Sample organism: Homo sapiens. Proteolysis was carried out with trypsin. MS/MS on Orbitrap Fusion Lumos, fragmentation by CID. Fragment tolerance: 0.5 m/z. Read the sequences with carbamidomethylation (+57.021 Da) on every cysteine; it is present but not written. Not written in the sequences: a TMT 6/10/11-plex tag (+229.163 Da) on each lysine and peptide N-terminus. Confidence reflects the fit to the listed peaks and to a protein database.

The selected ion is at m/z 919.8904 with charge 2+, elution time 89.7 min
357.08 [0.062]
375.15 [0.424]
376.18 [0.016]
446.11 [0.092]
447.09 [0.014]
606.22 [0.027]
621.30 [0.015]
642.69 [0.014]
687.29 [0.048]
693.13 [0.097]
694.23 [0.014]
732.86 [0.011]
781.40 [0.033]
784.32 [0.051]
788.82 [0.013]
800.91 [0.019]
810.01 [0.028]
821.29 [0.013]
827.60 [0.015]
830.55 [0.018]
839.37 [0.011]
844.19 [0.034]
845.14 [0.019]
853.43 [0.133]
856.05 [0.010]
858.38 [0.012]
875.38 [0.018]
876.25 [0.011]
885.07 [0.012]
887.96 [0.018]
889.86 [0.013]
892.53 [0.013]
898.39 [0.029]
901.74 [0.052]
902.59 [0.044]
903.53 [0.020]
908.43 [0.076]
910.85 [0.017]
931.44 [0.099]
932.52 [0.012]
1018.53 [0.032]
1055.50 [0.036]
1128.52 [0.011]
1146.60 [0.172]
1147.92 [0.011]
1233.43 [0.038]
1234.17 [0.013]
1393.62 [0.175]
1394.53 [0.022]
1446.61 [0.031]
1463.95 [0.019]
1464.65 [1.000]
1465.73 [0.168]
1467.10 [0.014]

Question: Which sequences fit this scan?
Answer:
  FDEYFSQSCAPGSD 99%

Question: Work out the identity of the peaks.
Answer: y4 at 375.15, y5 at 446.11, y6 at 606.22, y7 at 693.13, y9 at 908.43, y10 at 1055.50, b4 at 784.32, b5 at 931.44, b6 at 1018.53, b7 at 1146.60, b8 at 1233.43, b9 at 1393.62, b10 at 1464.65, y4-H2O at 357.08, b10-H2O at 1446.61, y4 iso1 at 376.18, y5 iso1 at 447.09, y7 iso1 at 694.23, b5 iso1 at 932.52, b9 iso1 at 1394.53, b10 iso1 at 1465.73

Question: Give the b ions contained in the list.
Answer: b4, b5, b6, b7, b8, b9 and b10.